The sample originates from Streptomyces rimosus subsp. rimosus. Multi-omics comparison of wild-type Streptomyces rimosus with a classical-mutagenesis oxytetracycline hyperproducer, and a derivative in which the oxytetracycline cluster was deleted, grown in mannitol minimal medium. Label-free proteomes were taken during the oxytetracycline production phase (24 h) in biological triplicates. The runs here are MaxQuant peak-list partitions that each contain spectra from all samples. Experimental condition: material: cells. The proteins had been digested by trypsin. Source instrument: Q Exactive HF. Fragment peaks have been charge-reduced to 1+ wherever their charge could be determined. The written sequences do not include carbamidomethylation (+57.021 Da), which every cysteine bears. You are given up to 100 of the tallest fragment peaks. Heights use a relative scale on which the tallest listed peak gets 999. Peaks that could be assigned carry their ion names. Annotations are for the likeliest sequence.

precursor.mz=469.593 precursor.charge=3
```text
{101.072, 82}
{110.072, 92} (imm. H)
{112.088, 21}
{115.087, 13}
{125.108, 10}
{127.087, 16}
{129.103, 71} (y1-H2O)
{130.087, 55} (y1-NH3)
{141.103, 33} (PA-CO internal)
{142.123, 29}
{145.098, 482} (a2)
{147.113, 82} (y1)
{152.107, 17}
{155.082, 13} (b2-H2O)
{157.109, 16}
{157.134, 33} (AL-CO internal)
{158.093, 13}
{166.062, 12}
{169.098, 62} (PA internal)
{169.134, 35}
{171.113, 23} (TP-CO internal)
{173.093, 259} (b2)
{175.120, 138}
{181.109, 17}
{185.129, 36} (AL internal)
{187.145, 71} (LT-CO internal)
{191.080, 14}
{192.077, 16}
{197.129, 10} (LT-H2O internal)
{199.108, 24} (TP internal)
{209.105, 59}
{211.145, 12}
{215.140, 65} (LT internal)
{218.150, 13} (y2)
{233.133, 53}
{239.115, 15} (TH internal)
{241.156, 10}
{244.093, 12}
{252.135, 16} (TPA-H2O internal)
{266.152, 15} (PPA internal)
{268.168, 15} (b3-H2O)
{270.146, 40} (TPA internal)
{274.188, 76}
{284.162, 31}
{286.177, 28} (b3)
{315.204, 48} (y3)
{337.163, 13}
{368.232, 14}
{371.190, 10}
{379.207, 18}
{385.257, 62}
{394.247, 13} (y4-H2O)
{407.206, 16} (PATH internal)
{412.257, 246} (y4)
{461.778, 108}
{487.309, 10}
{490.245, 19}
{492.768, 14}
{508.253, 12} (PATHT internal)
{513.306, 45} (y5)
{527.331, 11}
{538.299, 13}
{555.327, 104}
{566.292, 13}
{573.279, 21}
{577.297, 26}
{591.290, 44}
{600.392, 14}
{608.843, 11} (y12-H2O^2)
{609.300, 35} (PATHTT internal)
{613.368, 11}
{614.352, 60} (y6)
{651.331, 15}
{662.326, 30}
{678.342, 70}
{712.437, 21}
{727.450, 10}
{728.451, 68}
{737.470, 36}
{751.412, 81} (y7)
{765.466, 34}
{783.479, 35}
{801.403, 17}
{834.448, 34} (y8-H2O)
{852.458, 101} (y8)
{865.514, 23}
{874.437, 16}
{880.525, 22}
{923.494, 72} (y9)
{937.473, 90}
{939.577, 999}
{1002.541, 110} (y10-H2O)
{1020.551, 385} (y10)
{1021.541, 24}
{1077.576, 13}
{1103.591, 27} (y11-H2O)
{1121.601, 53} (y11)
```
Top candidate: TALTPATHTTPPAK (very high)
Modifications: none
Theoretical neutral mass: 1405.7565 Da
Explained intensity: 51%
Cleavages seen: 12 of 13
Taxon: Streptomyces rimosus
Precursor neutral mass: 1405.757 Da